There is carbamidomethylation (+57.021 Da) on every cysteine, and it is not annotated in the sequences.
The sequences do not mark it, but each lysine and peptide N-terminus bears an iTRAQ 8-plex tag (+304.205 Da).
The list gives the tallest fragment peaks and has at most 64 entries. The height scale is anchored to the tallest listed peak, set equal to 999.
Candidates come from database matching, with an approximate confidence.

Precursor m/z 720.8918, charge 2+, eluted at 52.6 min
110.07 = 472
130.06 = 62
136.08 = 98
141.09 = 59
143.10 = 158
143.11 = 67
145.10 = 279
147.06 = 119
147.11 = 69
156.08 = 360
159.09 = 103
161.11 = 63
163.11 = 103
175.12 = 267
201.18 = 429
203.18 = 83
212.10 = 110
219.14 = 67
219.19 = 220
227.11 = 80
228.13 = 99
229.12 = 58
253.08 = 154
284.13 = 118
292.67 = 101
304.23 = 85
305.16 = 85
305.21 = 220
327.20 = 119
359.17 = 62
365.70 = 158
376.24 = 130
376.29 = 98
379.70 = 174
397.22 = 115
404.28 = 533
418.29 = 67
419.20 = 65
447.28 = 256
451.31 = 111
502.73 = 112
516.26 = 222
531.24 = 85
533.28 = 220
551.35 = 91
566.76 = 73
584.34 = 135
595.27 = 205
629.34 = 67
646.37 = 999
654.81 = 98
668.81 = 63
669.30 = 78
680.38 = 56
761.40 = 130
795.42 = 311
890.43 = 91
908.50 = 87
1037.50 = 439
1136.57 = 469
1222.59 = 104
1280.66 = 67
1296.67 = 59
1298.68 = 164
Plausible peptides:
  VFEDLPNFR | 99%
Molecular formula: C60[13C]7H101N16[15N]O18; Monoisotopic mass: 1439.7716 Da; Precursor error: -1.7 ppm; Intensity explained: 36%; From protein: Hemocyanin (C7M84_003479, A0A3R7PUZ2); Species: Penaeus vannamei; Observed mass: 1439.769 Da; Order not fixed by the main ion series: P6-F8
Fragment annotation:
175.12 y1
305.16 y2-NH3
359.17 int(PNF)
376.29 a1
404.28 b1
419.20 y3-NH3
516.26 y4-NH3
533.28 y4
551.35 b2
629.34 y5-NH3
646.37 y5
680.38 b3
761.40 y6
795.42 b4
890.43 y7
908.50 b5
1037.50 y8

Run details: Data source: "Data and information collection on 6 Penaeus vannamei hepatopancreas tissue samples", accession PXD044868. The sample comes from Penaeus vannamei. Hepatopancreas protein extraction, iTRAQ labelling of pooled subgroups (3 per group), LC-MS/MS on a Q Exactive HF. Sample details: material: hepatopancreas; treatment: white spot syndrome virus infection; time: 12 h post infection. Cleaved with trypsin. Instrument: Q Exactive HF.